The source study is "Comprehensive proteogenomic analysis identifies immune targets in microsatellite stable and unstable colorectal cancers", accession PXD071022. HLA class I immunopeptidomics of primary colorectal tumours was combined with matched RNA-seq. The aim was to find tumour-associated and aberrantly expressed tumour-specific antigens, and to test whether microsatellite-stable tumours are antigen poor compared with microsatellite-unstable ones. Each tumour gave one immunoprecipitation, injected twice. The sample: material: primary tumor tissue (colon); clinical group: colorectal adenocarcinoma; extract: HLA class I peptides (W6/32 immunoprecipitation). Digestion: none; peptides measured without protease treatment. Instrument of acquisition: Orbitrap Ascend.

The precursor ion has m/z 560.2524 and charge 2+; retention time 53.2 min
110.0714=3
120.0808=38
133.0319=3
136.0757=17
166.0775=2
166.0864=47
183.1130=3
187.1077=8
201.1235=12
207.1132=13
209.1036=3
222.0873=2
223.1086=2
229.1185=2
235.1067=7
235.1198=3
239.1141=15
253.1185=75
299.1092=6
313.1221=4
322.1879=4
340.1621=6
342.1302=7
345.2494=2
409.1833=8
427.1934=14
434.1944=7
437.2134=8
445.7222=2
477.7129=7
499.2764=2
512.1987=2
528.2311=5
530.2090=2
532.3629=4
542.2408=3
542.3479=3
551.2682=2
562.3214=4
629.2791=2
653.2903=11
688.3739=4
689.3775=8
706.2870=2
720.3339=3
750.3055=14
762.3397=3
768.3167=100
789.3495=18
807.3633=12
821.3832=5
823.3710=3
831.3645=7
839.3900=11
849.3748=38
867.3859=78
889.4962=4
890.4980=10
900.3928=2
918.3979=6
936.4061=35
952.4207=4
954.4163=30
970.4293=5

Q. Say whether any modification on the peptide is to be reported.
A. Nope.

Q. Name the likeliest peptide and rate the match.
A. THTSPEDVSF
Estimated probability: 99%

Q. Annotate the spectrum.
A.
m/z 166.0864: y1
m/z 253.1185: y2
m/z 239.1141: b2
m/z 340.1621: b3
m/z 427.1934: b4
m/z 653.2903: b6
m/z 768.3167: b7
m/z 867.3859: b8
m/z 434.1944: b8^2+
m/z 954.4163: b9
m/z 477.7129: b9^2+
m/z 235.1067: y2-H2O
m/z 409.1833: b4-H2O
m/z 750.3055: b7-H2O
m/z 849.3748: b8-H2O
m/z 936.4061: b9-H2O
m/z 839.3900: a8
m/z 187.1077: int. VS
m/z 342.1302: int. PED
m/z 528.2311: int. PEDVS
m/z 110.0714: immonium H
m/z 120.0808: immonium F

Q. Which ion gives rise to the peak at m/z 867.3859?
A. The peak at m/z 867.3859 is the ion b8, which here means the first 8 residues (THTSPEDV), charge 1+.

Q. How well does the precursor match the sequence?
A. Referenced to the computed m/z of 560.2513, the error is +2.0 ppm.

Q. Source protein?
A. Tubulin-specific chaperone D (TBCD, Q9BTW9), residues 802 to 811.